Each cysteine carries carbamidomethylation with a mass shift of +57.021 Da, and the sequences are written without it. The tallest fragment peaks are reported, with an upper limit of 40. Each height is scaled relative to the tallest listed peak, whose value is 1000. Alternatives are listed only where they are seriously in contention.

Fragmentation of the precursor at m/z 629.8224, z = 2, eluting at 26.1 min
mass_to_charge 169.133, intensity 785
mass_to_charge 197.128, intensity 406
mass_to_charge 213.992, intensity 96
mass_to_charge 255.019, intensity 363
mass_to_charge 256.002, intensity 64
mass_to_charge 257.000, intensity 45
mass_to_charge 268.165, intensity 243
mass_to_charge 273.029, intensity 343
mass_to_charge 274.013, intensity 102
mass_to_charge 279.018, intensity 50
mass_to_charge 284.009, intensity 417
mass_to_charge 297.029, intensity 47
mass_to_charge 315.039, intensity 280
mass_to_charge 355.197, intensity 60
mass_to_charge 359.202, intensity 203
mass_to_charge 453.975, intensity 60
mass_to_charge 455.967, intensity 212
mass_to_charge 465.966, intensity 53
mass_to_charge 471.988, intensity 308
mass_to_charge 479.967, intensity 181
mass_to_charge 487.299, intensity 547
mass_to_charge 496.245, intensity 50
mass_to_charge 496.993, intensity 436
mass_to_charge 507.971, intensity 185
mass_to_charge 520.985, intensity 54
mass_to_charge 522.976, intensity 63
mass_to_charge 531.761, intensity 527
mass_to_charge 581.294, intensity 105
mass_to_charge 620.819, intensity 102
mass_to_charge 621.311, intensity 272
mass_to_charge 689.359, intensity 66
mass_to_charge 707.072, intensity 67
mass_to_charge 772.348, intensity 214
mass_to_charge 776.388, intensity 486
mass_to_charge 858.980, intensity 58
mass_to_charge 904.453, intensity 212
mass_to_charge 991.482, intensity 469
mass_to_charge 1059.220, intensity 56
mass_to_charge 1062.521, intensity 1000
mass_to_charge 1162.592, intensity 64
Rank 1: PVASQSSDKPSR
How sure: high
Modifications: none; Chemical formula: C51H87N17O20; Calculated mass: 1257.6313 Da; Precursor error: -0.9 ppm; Matched intensity: 61%; Protein: Cell division cycle-associated protein 3 (CDCA3, Q99618); Protein's organism: Homo sapiens
Peak annotations: 169.13 a2, 197.13 b2, 268.17 b3, 355.20 b4, 359.20 y3, 487.30 y4, 496.25 y9++, 531.76 y10++, 581.29 y11++, 620.82 precursor-H2O++, 621.31 precursor-NH3++, 689.36 y6, 772.35 b8, 776.39 y7, 904.45 y8, 991.48 y9, 1062.52 y10

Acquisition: Organism: Homo sapiens. MS2 fragmentation method: HCD.